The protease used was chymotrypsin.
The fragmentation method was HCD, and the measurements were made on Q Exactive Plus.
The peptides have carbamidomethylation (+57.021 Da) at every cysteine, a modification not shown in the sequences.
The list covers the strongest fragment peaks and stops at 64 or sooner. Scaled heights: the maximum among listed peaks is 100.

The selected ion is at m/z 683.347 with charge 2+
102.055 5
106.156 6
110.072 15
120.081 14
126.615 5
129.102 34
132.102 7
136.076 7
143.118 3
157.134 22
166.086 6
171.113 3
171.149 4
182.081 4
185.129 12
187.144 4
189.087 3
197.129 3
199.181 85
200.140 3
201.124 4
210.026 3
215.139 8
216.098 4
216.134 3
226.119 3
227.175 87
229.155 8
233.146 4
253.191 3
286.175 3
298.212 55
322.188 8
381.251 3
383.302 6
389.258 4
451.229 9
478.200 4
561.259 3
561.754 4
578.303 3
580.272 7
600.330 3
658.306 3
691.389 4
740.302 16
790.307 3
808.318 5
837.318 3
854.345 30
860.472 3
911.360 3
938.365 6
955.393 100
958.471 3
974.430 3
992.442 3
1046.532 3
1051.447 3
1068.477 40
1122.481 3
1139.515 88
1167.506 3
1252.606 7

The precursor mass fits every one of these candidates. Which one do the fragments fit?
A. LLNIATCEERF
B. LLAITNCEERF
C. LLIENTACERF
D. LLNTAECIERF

The peptide is LLAITNCEERF (B). b and y ions matched: 8 for A, 13 for B, 6 for C and 6 for D.

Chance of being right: 99%
Matched peaks: 166.086 y1, 322.188 y2, 451.229 y3, 580.272 y4, 740.302 y5, 854.345 y6, 955.393 y7, 478.200 y7²⁺, 1068.477 y8, 1139.515 y9, 1252.606 y10, 227.175 b2, 298.212 b3, 837.318 y6-NH3, 938.365 y7-NH3, 1051.447 y8-NH3, 1122.481 y9-NH3, 561.259 y9-H2O²⁺, 561.754 y9-NH3²⁺, 199.181 a2, 157.134 int LA-CO, 185.129 int LA, 187.144 int IT-CO, 197.129 int IT-H2O, 215.139 int IT, 216.098 int TN, 286.175 int AIT, 102.055 Imm-E, 120.081 Imm-F